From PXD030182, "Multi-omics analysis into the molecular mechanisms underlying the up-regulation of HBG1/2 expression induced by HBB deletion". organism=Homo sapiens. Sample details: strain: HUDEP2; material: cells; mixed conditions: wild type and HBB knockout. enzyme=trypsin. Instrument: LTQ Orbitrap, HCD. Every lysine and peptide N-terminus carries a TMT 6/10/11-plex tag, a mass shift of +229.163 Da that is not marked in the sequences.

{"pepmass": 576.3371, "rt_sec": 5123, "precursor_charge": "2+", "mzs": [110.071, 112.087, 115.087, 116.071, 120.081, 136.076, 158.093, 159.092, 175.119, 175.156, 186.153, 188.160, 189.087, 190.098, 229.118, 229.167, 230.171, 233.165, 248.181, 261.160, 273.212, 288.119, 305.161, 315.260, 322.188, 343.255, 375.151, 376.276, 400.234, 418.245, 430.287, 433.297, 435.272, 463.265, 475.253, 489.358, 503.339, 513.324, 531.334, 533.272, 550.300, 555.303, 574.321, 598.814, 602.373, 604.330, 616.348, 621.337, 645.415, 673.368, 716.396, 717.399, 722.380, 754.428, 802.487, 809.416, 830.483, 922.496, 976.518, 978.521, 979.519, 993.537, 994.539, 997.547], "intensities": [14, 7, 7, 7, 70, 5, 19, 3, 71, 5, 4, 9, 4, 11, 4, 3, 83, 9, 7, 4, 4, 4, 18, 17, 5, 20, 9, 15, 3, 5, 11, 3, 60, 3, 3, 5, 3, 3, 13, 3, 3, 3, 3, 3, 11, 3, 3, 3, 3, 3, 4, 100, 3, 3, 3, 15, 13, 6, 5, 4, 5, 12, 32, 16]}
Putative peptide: LSTADLFR
Assignment confidence: 0.99
Modified residues: only the fixed ones | Bonds covered: 7 of 7 | Source protein: Histone lysine demethylase PHF8 (PHF8, Q9UPP1) | Protein positions: 389-396 | Order not shown by the fragments: none
Peaks accounted for: y1 +R = 175.12 | y2 +F = 322.19 | y3 +L = 435.27 | y4 +D = 550.30 | y5 +A = 621.34 | y6 +T = 722.38 | y7 +S = 809.42 | b1 +L = 343.26 | b2 +S = 430.29 | b3 +T = 531.33 | b4 +A = 602.37 | b5 +D = 717.40 | b6 +L = 830.48 | y1-NH3 = 158.09 | y2-NH3 = 305.16 | y3-NH3 = 418.25 | y4-NH3 = 533.27 | b3-H2O = 513.32 | a1 = 315.26 | a3 = 503.34 | a6 = 802.49 | int(ST) = 189.09 | int(DL) = 229.12 | int(LF-CO) = 233.17 | int(LF) = 261.16 | int(TAD) = 288.12 | int(STAD) = 375.15 | immonium R-NH3 = 112.09 | immonium F = 120.08 | cleaved tag = 230.17